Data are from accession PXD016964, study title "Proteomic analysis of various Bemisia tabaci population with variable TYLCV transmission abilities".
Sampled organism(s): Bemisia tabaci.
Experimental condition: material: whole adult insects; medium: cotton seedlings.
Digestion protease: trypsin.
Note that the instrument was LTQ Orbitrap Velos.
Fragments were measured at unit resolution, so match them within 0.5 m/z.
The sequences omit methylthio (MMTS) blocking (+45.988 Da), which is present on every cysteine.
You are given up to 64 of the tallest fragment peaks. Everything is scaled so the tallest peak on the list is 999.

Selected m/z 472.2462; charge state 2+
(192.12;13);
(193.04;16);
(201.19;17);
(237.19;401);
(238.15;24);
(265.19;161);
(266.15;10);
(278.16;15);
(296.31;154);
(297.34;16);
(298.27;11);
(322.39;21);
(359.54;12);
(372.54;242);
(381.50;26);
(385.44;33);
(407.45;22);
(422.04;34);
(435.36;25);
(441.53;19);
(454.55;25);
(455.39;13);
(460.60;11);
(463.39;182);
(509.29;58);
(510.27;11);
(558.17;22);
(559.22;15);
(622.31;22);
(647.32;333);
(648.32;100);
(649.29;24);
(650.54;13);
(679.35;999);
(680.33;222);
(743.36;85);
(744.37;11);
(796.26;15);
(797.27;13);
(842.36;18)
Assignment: TYGLQFSK
Confidence in the match: 99%
Modified residues: none
Monoisotopic mass: 942.4811 Da
Error: -3.4 ppm
Bond coverage: 5 of 7
Assigned peaks: 381.50: y3, 509.29: y4, 622.31: y5, 679.35: y6, 422.04: y7²⁺, 265.19: b2, 322.39: b3, 435.36: b4, 237.19: a2, 463.39: prec-H2O²⁺, 510.27: y4 iso1, 680.33: y6 iso1